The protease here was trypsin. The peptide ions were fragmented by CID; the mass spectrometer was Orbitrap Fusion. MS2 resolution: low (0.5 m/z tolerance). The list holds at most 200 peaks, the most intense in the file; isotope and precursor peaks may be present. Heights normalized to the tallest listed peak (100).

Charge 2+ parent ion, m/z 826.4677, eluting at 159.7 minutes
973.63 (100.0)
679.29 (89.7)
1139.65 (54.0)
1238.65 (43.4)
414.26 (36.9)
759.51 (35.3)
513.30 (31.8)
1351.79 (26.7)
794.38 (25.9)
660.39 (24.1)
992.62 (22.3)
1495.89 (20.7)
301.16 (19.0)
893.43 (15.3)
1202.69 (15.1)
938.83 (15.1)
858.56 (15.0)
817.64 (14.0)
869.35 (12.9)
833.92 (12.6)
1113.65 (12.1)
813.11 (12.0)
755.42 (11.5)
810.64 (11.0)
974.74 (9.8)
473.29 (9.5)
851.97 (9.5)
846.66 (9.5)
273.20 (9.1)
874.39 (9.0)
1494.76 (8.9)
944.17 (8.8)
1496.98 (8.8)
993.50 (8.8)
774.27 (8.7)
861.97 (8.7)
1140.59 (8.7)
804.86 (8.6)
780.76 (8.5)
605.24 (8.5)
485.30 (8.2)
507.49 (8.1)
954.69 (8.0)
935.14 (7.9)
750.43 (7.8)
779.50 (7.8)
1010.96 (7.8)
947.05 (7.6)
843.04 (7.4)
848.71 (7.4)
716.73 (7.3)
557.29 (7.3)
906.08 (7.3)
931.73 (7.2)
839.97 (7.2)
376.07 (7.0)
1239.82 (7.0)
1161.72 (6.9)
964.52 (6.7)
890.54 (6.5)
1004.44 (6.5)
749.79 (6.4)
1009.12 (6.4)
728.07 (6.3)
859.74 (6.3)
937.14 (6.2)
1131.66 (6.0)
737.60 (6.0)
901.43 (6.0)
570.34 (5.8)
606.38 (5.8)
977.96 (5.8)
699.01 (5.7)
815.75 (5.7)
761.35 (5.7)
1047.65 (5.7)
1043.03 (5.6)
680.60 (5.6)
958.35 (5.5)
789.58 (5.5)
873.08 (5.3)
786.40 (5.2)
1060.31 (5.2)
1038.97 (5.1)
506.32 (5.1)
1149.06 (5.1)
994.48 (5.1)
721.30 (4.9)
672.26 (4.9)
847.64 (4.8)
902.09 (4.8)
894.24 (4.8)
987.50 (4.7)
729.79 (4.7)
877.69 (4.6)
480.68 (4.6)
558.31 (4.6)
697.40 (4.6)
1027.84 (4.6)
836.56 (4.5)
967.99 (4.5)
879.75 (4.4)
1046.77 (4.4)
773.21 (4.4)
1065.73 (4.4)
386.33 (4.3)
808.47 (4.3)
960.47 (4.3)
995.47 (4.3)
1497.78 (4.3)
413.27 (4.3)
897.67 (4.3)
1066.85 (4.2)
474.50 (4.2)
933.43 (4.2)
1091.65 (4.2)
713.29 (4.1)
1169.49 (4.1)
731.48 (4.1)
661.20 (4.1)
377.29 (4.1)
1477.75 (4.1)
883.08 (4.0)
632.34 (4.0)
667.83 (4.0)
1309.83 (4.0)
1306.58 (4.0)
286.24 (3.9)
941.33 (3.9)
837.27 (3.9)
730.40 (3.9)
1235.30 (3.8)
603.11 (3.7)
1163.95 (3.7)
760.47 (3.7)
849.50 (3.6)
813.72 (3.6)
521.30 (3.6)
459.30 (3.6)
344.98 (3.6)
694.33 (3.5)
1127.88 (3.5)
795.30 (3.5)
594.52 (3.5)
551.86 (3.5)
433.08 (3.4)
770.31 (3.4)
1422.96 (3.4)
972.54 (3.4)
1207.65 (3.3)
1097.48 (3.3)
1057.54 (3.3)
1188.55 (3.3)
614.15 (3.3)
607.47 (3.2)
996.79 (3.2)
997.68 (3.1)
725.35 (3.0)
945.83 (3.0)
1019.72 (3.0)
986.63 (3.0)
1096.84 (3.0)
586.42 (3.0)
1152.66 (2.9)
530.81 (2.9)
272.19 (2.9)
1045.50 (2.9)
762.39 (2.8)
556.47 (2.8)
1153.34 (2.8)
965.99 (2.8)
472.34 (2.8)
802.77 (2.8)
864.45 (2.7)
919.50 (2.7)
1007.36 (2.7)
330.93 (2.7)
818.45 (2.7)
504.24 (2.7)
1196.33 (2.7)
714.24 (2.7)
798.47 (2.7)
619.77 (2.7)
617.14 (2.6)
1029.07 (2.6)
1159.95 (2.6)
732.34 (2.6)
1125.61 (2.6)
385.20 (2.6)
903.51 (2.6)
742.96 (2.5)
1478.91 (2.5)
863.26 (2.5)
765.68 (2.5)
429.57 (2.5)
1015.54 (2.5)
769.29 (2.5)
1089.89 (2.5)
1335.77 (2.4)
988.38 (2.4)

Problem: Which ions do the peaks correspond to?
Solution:
521.30,y4
679.29,y6
794.38,y7
893.43,y8
992.62,y9
1139.65,y10
1238.65,y11
1351.79,y12
301.16,b1
414.26,b2
513.30,b3
660.39,b4
759.51,b5
858.56,b6
973.63,b7
1131.66,b9
1202.69,b10
1477.75,b12
1113.65,b9-H2O
273.20,a1
386.33,a2
485.30,a3
731.48,a5
817.64,p-H2O^2+
661.20,b4 13C
760.47,b5 13C
795.30,y7 13C
859.74,b6 13C
894.24,y8 13C
974.74,b7 13C
993.50,y9 13C
1140.59,y10 13C
1239.82,y11 13C
1478.91,b12 13C

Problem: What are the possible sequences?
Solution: [TMT6plex]-AIVFVVDSAAFQR [very strong]

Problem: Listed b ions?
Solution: b1, b2, b3, b4, b5, b6, b7, b9, b10 and b12.

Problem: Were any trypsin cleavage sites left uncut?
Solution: No missed cleavages.

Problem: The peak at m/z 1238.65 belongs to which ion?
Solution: You are looking at y11 at m/z 1238.65, which corresponds to the last 11 residues (VFVVDSAAFQR), charge 1+.

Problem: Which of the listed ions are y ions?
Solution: y4, y6, y7, y8, y9, y10, y11 and y12.